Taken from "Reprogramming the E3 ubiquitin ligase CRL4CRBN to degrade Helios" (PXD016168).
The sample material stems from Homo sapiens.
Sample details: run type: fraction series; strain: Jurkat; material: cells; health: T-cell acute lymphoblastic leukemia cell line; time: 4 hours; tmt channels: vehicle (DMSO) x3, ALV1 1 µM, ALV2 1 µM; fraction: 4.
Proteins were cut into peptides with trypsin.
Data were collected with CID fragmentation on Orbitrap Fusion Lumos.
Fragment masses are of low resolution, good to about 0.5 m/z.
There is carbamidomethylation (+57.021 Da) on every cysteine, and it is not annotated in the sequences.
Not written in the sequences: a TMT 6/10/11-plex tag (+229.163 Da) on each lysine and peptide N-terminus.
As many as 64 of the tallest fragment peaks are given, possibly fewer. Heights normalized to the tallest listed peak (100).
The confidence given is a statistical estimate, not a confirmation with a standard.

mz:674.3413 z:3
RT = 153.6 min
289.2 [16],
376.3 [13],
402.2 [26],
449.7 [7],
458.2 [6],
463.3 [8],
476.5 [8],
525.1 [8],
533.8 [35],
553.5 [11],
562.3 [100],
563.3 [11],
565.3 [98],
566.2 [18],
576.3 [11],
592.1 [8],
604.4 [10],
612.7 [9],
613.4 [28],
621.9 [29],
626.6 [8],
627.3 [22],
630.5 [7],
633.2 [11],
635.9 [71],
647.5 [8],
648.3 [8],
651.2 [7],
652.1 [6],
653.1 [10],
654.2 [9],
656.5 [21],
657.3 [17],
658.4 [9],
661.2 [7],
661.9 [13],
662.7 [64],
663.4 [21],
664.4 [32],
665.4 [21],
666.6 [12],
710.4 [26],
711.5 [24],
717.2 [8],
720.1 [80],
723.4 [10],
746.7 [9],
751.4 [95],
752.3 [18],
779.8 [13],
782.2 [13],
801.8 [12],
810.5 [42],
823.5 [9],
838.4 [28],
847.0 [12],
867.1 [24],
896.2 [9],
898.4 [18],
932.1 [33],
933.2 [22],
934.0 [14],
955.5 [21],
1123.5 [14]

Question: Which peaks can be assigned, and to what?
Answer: 289.2 y2 +NR; 402.2 y3 +I; 565.3 y4 +Y; 664.4 y5 +V; 751.4 y6 +S; 376.3 y6^2; 898.4 y7 +F; 449.7 y7^2; 955.5 y8 +G; 656.5 y11^2 +QNN; 710.4 b4; 838.4 b5 +Q; 533.8 b7^2 +NN; 1123.5 b8 +G; 562.3 b8^2; 635.9 b9^2 +F; 810.5 b12^2 +SVY; 867.1 b13^2 +I; 553.5 b8-H2O^2; 626.6 b9-H2O^2; 720.1 b11-H2O^2; 566.2 y4 isotope; 752.3 y6 isotope

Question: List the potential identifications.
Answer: EFGFQNNGFSVYINR
How sure: 0.99
Not ruled out: none found